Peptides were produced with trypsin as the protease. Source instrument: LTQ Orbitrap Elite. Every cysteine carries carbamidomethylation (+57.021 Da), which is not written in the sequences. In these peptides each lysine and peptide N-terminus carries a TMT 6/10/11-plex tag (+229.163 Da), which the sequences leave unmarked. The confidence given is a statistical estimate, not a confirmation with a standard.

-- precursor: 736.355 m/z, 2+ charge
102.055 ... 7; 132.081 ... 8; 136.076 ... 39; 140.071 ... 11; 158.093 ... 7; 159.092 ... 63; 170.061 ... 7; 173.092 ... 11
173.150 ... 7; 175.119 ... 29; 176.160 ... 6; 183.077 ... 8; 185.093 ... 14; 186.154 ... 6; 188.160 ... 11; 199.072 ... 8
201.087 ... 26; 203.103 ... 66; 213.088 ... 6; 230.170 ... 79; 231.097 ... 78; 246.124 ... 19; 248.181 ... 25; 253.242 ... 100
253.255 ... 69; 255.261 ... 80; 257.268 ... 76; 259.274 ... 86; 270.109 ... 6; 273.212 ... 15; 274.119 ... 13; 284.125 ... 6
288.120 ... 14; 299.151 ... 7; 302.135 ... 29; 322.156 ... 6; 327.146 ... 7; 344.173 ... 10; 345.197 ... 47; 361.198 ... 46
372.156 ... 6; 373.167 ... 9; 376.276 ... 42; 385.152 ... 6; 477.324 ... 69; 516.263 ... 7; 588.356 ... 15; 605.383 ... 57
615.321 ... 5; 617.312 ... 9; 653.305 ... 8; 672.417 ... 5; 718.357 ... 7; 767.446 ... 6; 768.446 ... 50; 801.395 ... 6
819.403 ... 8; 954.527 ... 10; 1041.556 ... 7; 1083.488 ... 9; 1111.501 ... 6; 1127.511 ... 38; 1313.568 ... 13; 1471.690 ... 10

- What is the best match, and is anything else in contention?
  N(+0.98)GNTTTYEWR, probability 99%

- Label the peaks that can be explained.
  230.170 = cleaved tag, 159.092 = immonium W, 345.197 = b1, 361.198 = y2, 136.076 = immonium Y, 1127.511 = y9, 175.119 = y1, 344.173 = y2-NH3, 617.312 = b4, 653.305 = y4, 819.403 = b6, 102.055 = immonium E, 718.357 = b5, 516.263 = b3, 158.093 = y1-NH3, 801.395 = b6-H2O, 1111.501 = b8